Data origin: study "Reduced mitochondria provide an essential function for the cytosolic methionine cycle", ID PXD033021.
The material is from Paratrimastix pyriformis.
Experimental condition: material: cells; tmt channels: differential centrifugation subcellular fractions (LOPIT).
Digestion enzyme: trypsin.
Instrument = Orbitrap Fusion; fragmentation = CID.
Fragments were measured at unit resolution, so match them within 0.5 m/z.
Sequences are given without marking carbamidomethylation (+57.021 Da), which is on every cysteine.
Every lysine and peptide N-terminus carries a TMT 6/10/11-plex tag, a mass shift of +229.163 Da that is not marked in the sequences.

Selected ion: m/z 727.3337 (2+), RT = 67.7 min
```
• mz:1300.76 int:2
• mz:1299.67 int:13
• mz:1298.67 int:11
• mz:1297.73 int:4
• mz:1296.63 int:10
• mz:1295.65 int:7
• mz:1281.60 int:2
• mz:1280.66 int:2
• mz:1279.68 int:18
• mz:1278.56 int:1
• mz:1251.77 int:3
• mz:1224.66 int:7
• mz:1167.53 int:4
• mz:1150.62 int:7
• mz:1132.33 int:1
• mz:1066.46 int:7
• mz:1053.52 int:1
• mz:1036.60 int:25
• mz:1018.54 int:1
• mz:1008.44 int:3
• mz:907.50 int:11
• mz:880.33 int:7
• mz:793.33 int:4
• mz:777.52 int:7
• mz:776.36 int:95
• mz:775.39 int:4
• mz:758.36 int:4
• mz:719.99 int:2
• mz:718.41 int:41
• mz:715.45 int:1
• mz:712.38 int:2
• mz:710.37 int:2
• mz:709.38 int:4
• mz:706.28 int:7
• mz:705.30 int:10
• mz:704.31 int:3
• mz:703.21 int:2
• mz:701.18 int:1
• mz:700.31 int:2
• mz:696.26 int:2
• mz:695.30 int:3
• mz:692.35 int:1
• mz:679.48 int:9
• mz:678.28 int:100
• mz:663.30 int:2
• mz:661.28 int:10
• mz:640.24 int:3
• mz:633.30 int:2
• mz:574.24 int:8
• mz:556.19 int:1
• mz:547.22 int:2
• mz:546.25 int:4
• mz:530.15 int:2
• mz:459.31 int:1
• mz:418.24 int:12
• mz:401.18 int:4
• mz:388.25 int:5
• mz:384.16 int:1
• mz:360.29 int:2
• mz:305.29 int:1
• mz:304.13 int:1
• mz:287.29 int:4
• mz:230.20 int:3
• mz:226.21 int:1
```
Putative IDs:
* GTWSDMENER (99%)
Theoretical neutral mass: 1452.6506 Da
Precursor mass error: +1.5 ppm
Explained intensity: 74%
Backbone bonds with an ion: 9 of 9
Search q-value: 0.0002
Taxon: Paratrimastix pyriformis
Ion assignments: 287.29 b1; 360.29 a2; 388.25 b2; 401.18 y3-17; 418.24 y3; 546.25 a3; 574.24 b3; 661.28 b4 or y5-17; 678.28 y5; 718.41 prec-18(2+); 758.36 b5-18; 775.39 y6-18; 776.36 b5; 777.52 b5 M+1; 793.33 y6; 880.33 y7; 907.50 b6; 1008.44 a7; 1036.60 b7; 1066.46 y8; 1150.62 b8; 1167.53 y9; 1279.68 b9; 1280.66 b9 M+1